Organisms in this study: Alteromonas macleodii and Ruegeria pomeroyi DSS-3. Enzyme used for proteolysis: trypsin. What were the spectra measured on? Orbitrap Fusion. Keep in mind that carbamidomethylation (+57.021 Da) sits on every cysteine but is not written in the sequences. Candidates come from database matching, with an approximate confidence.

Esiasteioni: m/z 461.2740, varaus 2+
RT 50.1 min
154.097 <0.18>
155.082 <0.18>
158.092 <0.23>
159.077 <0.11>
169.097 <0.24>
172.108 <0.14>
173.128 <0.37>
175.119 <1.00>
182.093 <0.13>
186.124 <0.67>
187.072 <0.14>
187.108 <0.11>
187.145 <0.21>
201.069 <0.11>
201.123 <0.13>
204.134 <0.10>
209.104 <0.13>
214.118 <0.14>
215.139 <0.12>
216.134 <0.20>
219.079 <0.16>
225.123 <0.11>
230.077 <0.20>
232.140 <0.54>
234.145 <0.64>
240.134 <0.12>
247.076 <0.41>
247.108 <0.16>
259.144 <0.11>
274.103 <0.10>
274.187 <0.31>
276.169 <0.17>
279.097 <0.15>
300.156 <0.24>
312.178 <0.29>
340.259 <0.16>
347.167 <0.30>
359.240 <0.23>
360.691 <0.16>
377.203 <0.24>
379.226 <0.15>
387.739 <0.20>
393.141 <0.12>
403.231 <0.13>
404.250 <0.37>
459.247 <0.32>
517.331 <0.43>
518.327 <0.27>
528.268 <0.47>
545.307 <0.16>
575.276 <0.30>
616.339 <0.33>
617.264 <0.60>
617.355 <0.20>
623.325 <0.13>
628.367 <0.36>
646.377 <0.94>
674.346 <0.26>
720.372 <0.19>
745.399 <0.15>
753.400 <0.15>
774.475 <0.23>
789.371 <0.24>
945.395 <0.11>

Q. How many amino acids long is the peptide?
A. 8 amino acid residues.

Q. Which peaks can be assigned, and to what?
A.
234.15 → y2
404.25 → y4
517.33 → y5
646.38 → y6
774.48 → y7
387.74 → y7 2+
276.17 → b2
216.13 → y2-H2O
628.37 → y6-H2O
379.23 → y7-NH3 2+
259.14 → b2-NH3
300.16 → internal ELG

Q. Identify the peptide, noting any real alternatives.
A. FKELGLSK
P(correct): 99%